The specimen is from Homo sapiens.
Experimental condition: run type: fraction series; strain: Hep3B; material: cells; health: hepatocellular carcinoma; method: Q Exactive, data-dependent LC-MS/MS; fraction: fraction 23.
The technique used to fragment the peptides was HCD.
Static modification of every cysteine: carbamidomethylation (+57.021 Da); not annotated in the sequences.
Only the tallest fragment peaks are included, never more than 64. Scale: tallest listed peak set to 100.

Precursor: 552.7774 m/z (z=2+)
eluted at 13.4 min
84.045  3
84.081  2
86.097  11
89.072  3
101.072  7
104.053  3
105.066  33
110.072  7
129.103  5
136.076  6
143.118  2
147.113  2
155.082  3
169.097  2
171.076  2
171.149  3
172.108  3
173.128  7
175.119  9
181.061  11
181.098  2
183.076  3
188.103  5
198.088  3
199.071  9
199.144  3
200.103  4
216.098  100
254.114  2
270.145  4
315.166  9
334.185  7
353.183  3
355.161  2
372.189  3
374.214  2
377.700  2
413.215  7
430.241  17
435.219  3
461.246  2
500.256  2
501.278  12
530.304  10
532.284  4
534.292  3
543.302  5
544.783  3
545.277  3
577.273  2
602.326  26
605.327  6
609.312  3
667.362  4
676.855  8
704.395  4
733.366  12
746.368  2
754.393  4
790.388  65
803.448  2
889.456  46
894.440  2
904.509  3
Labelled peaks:
  84.045 Imm-Q-NH3
  101.072 Imm-Q
  104.053 Imm-M
  155.082 int(PG)
  169.097 int(AP)
  175.119 y1+
  188.103 a2+
  198.088 b2-H2O+
  199.071 b2-NH3+
  216.098 b2+
  270.145 int(TAP)
  315.166 b3+
  355.161 b4-NH3+
  372.189 b4+
  413.215 y4-NH3+
  430.241 y4+
  500.256 y10-H2O++
  501.278 y5+
  602.326 y6+
  733.366 y7+
  790.388 y8+
  889.456 y9+
Candidate: SQVGMTAPGTR
Certainty: 99%
PTMs: none
Molecular formula: C44H77N15O16S
Mass error: +0.8 ppm
Cleavages seen: 7 of 10
Taxon: Homo sapiens
Precursor neutral mass: 1103.540 Da
Apparently also in the isolation window: QATVVAVGSGSK (2+), giving y1+ 147.113, b2+ 200.103, y5+ 435.219, y6+ 534.292, y7+ 605.327, y8+ 704.395, y10+ 904.509